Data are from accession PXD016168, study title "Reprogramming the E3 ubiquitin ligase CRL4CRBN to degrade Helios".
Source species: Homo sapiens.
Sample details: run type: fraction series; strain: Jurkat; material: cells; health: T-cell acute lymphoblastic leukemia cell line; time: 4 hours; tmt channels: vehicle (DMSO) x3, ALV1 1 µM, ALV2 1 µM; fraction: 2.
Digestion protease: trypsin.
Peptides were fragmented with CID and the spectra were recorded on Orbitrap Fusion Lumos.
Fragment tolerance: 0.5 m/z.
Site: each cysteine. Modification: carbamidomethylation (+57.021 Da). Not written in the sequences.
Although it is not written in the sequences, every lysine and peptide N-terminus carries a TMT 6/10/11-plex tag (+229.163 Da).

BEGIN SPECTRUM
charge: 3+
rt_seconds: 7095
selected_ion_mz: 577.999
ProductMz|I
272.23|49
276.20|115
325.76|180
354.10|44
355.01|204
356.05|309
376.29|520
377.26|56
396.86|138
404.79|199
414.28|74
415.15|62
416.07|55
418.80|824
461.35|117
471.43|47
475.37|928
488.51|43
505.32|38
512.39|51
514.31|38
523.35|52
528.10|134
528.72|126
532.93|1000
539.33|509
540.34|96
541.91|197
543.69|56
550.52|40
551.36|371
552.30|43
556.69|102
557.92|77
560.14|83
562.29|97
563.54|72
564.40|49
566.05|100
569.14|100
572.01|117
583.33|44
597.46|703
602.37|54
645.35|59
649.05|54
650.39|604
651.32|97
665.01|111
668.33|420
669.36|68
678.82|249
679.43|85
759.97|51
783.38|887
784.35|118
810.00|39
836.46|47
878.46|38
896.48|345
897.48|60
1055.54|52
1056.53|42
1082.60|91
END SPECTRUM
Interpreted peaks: y1 376.29; y2 539.33; y3 668.33; y4 783.38; y5 896.48; y6 1082.60; y6^2 541.91; b2 414.28; b3 551.36; b3^2 276.20; b4 650.39; b4^2 325.76; b5 836.46; b5^2 418.80; b6^2 475.37; b7^2 532.93; b8^2 597.46; b9^2 678.82; y5-H2O 878.46; a3 523.35; precursor-H2O^3 572.01; y1 13C 377.26; y2 13C 540.34; b3 13C 552.30; y3 13C 669.36; y4 13C 784.35; y5 13C 897.48
Suggested sequence: LAHVWLDEYK - 0.99
Mods: only the fixed ones; Calculated mass: 1730.9761 Da; Intensity explained: 74%; Bonds covered: 8 of 9; Protein: Polypeptide N-acetylgalactosaminyltransferase 11 (GALNT11, Q8NCW6); Position in protein: 402-411; Taxon: Homo sapiens; Measured neutral mass: 1730.975 Da